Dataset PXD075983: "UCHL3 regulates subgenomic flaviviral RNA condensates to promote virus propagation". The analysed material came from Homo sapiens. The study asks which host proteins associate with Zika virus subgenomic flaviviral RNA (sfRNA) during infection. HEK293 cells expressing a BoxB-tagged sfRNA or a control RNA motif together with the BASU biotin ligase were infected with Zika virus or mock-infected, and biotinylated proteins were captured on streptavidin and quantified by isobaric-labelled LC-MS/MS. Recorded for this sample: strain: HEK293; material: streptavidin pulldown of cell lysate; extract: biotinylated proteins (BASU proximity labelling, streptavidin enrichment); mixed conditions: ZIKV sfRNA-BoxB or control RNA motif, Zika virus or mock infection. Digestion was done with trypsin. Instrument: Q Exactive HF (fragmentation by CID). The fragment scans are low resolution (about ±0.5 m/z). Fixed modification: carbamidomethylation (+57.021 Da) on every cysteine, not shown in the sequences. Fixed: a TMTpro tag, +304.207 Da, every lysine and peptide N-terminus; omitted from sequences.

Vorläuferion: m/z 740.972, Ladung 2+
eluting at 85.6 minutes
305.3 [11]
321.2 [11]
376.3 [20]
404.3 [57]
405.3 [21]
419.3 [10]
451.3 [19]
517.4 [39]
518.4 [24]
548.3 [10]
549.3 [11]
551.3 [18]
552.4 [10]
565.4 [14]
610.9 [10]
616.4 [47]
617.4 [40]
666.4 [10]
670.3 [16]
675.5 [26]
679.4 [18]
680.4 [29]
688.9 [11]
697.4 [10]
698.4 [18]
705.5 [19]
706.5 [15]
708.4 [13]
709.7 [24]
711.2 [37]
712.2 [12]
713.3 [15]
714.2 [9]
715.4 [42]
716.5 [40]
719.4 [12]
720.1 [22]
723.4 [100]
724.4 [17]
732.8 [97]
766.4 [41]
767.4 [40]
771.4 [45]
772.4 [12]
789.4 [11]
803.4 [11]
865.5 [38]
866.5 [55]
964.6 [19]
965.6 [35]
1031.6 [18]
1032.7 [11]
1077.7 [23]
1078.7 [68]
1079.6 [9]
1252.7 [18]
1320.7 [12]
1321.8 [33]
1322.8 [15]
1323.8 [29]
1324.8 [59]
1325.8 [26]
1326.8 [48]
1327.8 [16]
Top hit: VLVVSNNK (confidence 99%)
Modified residues: only the fixed ones
Theoretical neutral mass: 1479.9270 Da
Cleavages seen: 7 of 7
Source protein: Leucine-rich repeat and calponin homology domain-containing protein 2 (LRCH2, Q5VUJ6)
Protein's organism: Homo sapiens
Stretches of unproven order: none
Peak annotations: 451.3 -> y1+; 565.4 -> y2+; 679.4 -> y3+; 766.4 -> y4+; 865.5 -> y5+; 964.6 -> y6+; 1077.7 -> y7+; 404.3 -> b1+; 517.4 -> b2+; 616.4 -> b3+; 715.4 -> b4+; 548.3 -> y2-NH3+; 697.4 -> b4-H2O+; 376.3 -> a1+; 405.3 -> b1+ M+1